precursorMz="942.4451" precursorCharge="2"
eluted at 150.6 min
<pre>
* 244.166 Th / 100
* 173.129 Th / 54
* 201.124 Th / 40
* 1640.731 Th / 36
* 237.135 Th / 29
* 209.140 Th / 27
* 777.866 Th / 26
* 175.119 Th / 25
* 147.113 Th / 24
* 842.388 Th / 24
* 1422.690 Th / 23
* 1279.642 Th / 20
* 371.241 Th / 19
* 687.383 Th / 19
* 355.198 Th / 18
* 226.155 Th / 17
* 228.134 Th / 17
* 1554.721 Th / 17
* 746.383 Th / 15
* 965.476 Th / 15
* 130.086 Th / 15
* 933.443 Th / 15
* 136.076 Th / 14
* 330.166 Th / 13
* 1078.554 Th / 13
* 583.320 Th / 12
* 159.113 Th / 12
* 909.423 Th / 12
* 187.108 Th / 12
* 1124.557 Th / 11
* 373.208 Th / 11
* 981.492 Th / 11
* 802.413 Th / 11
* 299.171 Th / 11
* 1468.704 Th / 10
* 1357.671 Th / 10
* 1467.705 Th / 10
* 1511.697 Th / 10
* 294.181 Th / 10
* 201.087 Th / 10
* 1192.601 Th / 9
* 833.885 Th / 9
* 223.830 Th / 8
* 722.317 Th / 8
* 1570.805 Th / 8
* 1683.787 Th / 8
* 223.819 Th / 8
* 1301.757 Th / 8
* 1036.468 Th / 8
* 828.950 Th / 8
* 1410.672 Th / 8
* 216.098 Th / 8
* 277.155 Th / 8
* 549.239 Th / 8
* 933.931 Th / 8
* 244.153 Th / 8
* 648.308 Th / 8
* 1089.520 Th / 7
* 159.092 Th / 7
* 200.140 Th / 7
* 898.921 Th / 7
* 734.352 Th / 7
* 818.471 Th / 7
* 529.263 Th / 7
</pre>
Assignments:
| m/z | ion |
|---|---|
| 147.113 | y1 +K |
| 244.166 | y2 +P |
| 373.208 | y3 +E |
| 687.383 | y5 +KW |
| 802.413 | y6 +D |
| 965.476 | y7 +Y |
| 1078.554 | y8 +L |
| 1192.601 | y9 +N |
| 1279.642 | y10 +S |
| 1410.672 | y11 +M |
| 1467.705 | y12 +G |
| 734.352 | y12++ |
| 1554.721 | y13 +S |
| 777.866 | y13++ |
| 842.388 | y14++ +E |
| 201.124 | b2 +SI |
| 330.166 | b3 +E |
| 1511.697 | b13 |
| 1640.731 | b14 +E |
| 130.086 | y1-NH3 |
| 226.155 | y2-H2O |
| 355.198 | y3-H2O |
| 173.129 | a2 |
| 933.443 | precursor-H2O++ |
| 933.931 | precursor-NH3++ |
| 200.140 | int(NL-CO) |
| 228.134 | int(NL) |
| 277.155 | int(LY) |
| 136.076 | imm Y |
| 159.092 | imm W |
| 1468.704 | y12 isotope |
Putative IDs: {"SIESGMSNLYDKWEPK": "very high"}
Mods: none; Mass error: -0.8 ppm; Share of listed intensity explained: 61%; Bonds covered: 13 of 15; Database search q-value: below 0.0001; Protein: Structural maintenance of chromosomes protein 5 (SMC5, Q7YU66); Residues: 864-879; Observed mass: 1882.876 Da; Order taken from the database: S1-I2, K12-W13

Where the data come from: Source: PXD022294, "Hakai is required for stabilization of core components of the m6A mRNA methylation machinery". Organism: Drosophila melanogaster. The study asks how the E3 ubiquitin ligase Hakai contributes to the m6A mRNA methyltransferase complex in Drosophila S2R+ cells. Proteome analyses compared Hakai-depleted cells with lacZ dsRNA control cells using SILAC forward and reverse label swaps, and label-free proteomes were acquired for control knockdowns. Recorded for this sample: strain: S2R+; material: cells; genotype: control knockdown (lacZ dsRNA). Digestion of the proteins employed trypsin. The instrument was Q Exactive Plus, and the fragmentation method was HCD.